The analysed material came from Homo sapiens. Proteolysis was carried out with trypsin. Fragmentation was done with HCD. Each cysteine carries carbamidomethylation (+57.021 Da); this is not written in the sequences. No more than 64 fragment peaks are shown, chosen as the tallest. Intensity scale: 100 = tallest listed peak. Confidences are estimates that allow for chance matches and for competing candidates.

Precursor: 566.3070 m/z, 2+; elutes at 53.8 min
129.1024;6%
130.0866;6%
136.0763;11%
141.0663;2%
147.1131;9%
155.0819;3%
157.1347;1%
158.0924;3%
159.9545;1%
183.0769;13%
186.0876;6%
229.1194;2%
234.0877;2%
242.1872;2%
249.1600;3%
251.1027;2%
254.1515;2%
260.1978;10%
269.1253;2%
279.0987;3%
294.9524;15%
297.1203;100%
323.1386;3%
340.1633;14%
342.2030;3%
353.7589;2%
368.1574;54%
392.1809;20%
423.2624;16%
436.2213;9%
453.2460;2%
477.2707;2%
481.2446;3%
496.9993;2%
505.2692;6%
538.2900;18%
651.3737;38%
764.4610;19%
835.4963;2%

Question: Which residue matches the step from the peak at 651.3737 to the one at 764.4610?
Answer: The difference is 113.0873, which corresponds to leucine or isoleucine (L/I), residue mass 113.0841.

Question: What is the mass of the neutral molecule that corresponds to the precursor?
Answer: 1130.599 Da; that is (m/z − 1.00728) times 2.

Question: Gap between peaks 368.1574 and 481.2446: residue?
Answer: Here the gap is 113.0872, a match for leucine or isoleucine (L/I) with its residue mass of 113.0841.

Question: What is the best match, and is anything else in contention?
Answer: [-17.0265]-QANAIIDYLK (confidence 99%)

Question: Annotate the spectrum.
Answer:
y1	147.1131
y2	260.1978
y3	423.2624
y4	538.2900
y5	651.3737
y6	764.4610
y7	835.4963
b2	183.0769
b3	297.1203
b4	368.1574
b5	481.2446
y1-H2O	129.1024
y1-NH3	130.0866
y2-H2O	242.1872
a2	155.0819
a3	269.1253
a4	340.1633
a5	453.2460
AN-CO internal	158.0924
AN internal	186.0876
ID internal	229.1194
DY-CO internal	251.1027
DY internal	279.0987
IID internal	342.2030
IDY internal	392.1809
IIDY internal	505.2692
imm(Y)	136.0763

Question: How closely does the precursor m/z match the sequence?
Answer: The calculated value is m/z 566.3059, and the resulting error is +2.0 ppm.